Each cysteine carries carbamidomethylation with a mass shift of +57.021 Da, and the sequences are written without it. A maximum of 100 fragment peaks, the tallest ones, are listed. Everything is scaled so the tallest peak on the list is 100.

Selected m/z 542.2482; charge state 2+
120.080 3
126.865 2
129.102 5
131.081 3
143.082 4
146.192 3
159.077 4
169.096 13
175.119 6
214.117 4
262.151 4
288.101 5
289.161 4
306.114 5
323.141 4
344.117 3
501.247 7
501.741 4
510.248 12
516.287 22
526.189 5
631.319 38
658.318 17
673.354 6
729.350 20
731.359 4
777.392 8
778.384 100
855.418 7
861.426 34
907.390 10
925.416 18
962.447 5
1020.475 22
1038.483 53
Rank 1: ASM[+15.9949]FDNNIR
Chance of being right: 99%
Could also be: none close
Modified residues: oxidation on M3
Chemical formula: C44H70N14O16S
Theoretical neutral mass: 1082.4815 Da
Intensity explained: 55%
Precursor neutral mass: 1082.482 Da
Assigned peaks:
175.119	y(1)
516.287	y(4)
631.319	y(5)
778.384	y(6)
925.416	y(7)
159.077	b(2)
306.114	b(3)
861.426	y(7)-CH4SO
288.101	b(3)-H2O
131.081	a(2)
510.248	precursor-CH4SO^2
344.117	int DNN
120.080	F immonium

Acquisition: The study covers Spodoptera frugiperda and Trichoplusia ni. Conditions of this sample: strain: High Five; material: cells; extract: tryptic peptides, high pH reversed-phase prefractionated; method: MaxQuant Andromeda peak list, HCD FTMS. enzyme=trypsin. Multiply charged fragments may be listed at their singly charged m/z, since the data were charge-deconvoluted.